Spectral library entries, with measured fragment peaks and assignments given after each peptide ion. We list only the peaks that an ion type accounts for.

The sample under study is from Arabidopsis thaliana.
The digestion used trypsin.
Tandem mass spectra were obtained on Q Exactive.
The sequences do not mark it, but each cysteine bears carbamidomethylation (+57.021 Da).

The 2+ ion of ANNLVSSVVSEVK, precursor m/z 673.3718
mz 300.130 abund 33 <b3>
mz 396.188 abund 6 <b4-NH3>
mz 462.257 abund 16 <y4>
mz 467.269 abund 8 <y9++>
mz 484.288 abund 2 <a5>
mz 495.250 abund 4 <b5-NH3>
mz 512.274 abund 4 <b5>
mz 561.328 abund 12 <y5>
mz 660.398 abund 6 <y6>
mz 747.427 abund 15 <y7>
mz 816.453 abund 3 <y8-H2O>
mz 834.453 abund 100 <y8>
mz 915.516 abund 4 <y9-H2O>
mz 933.527 abund 97 <y9>
mz 1046.616 abund 19 <y10>
mz 1160.655 abund 14 <y11>
Chance of being right: 99%

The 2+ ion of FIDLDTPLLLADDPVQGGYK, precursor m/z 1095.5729
mz 376.185 abund 18 <b3>
mz 424.224 abund 8 <y4>
mz 552.276 abund 8 <y5>
mz 604.300 abund 6 <b5>
mz 748.401 abund 40 <y7>
mz 863.433 abund 13 <y8>
mz 897.478 abund 5 <b8-H2O>
mz 978.463 abund 9 <y9>
mz 1049.499 abund 33 <y10>
mz 1162.575 abund 41 <y11>
mz 1275.658 abund 20 <y12>
mz 1485.800 abund 100 <y14>
mz 1586.870 abund 17 <y15>
Chance of being right: 99%

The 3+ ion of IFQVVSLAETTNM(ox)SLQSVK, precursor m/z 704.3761
mz 333.220 abund 47 <y3>
mz 375.203 abund 27 <internal-FQV>
mz 389.224 abund 67 <b3>
mz 461.269 abund 35 <y4>
mz 488.281 abund 17 <b4>
mz 656.376 abund 21 <b6-H2O>
mz 661.397 abund 66 <y6>
mz 808.419 abund 27 <y7>
mz 858.476 abund 22 <y8-CH4SO>
mz 922.469 abund 87 <y8>
mz 1023.520 abund 100 <y9>
mz 1060.569 abund 36 <y10-CH4SO>
mz 1124.561 abund 65 <y10>
Chance of being right: 99%